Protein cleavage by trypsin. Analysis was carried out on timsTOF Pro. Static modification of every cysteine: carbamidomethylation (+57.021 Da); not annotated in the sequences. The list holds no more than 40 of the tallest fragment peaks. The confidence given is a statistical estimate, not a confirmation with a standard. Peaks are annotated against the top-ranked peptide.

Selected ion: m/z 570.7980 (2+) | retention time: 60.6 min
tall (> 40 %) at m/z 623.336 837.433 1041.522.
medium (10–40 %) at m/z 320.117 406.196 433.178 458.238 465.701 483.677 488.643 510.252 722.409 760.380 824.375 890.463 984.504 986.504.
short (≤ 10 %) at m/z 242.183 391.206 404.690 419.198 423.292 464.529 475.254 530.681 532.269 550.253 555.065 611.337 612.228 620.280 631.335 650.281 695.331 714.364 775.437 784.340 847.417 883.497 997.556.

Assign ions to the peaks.
406.196: LYE internal
419.198: b4
475.254: FDVL internal
510.252: y4
623.336: y5
631.335: b6
722.409: y6
837.433: y7
984.504: y8
1041.522: y9

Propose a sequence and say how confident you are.
VGFDVLYEAK (confidence 0.99)

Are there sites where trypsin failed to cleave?
Missed cleavages: none.